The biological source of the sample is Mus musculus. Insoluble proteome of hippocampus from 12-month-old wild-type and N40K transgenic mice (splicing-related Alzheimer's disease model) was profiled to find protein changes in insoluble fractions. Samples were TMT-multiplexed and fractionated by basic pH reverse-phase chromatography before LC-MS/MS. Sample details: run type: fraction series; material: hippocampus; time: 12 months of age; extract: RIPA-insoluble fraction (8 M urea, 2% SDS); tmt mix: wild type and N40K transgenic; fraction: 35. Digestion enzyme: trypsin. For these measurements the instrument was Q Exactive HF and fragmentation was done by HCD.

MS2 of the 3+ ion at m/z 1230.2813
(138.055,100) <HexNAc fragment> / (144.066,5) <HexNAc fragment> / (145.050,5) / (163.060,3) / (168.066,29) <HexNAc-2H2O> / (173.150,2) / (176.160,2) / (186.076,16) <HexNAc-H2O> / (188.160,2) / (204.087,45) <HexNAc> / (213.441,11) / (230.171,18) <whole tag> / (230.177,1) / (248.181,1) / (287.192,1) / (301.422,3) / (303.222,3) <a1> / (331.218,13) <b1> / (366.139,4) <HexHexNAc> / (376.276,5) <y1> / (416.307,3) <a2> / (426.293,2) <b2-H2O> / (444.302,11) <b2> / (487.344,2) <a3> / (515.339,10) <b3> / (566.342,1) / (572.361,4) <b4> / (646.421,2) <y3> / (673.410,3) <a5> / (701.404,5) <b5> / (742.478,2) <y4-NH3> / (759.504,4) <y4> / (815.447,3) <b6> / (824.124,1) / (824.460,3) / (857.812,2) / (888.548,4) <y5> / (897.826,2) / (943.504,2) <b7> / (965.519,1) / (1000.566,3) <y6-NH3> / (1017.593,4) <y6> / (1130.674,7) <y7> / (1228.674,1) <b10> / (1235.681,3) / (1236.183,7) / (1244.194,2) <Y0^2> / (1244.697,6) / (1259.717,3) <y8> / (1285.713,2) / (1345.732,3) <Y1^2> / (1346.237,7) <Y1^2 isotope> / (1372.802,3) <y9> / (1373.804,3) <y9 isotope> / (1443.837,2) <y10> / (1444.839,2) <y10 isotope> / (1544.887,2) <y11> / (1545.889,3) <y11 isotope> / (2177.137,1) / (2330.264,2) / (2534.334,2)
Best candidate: [TMT6plex]-TLAGENQTALEIEELNRK[TMT6plex] with an N-glycan of about 1200 Da, composition not settled, taking the precursor as the M+1 isotope peak - 0.90